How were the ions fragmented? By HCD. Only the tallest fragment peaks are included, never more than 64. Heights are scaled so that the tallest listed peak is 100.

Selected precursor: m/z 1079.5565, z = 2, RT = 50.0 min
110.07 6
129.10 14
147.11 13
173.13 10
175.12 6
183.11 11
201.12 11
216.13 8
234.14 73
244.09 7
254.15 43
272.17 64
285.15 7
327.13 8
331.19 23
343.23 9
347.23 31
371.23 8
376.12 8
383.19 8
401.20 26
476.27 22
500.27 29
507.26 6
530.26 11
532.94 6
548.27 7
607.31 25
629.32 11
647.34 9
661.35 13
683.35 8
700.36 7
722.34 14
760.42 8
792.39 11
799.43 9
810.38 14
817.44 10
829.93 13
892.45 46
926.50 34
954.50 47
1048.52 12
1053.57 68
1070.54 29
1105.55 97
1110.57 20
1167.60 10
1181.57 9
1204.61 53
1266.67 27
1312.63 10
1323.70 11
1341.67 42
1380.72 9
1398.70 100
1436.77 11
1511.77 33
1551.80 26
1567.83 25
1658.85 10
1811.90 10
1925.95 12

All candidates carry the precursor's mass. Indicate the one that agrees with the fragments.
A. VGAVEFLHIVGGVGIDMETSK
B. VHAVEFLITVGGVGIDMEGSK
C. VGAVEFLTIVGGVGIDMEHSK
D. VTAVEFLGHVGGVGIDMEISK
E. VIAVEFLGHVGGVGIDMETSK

D fits best.

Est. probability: 99%
Fragment matches: 110.07 -> immonium H; 129.10 -> y1-H2O; 147.11 -> y1; 173.13 -> a2; 183.11 -> b2-H2O; 201.12 -> b2; 216.13 -> y2-H2O; 234.14 -> y2; 254.15 -> b3-H2O; 343.23 -> a4; 347.23 -> y3; 371.23 -> b4; 376.12 -> internal DME; 401.20 -> internal TAVE; 476.27 -> y4; 500.27 -> b5; 607.31 -> y5; 629.32 -> b6-H2O; 647.34 -> b6; 722.34 -> y6; 760.42 -> b7; 799.43 -> b8-H2O; 817.44 -> b8; 829.93 -> y16++; 892.45 -> y8; 926.50 -> a9; 954.50 -> b9; 1048.52 -> y10; 1053.57 -> b10; 1070.54 -> prec-H2O++; 1105.55 -> y11; 1110.57 -> b11; 1167.60 -> b12; 1204.61 -> y12; 1266.67 -> b13; 1323.70 -> b14; 1341.67 -> y13; 1398.70 -> y14; 1436.77 -> b15; 1511.77 -> y15; 1551.80 -> b16; 1658.85 -> y16; 1811.90 -> b18